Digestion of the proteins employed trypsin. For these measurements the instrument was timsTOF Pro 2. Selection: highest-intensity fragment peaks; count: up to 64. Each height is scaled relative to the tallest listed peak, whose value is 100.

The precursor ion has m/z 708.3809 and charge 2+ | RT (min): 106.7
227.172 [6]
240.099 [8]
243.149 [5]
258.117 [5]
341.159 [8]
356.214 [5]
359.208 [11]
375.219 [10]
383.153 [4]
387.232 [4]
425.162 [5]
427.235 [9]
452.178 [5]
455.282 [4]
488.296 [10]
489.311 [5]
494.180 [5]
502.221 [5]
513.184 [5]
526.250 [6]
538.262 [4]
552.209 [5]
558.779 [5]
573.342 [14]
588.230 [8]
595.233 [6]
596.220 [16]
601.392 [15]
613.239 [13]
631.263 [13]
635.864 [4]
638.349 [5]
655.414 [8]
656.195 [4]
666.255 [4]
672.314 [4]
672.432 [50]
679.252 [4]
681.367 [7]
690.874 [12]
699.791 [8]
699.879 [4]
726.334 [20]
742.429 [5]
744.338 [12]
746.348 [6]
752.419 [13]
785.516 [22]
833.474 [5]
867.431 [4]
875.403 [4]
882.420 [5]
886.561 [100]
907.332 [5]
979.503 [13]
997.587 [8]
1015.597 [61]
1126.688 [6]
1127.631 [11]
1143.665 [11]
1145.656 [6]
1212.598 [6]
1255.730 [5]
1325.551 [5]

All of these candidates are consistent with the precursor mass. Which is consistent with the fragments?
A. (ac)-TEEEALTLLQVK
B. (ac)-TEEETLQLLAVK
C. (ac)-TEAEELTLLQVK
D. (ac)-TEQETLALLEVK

(ac)-TEQETLALLEVK, candidate D.

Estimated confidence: 99%
Marked peaks: 375.219 is y3, 383.153 is b3-H2O, 513.184 is b4-NH3, 601.392 is y5, 613.239 is b5-H2O, 631.263 is b5, 655.414 is y6-NH3, 672.432 is y6, 699.879 is p-NH3^2+, 726.334 is b6-H2O, 744.338 is b6, 785.516 is y7, 886.561 is y8, 997.587 is y9-H2O, 1015.597 is y9, 1143.665 is y10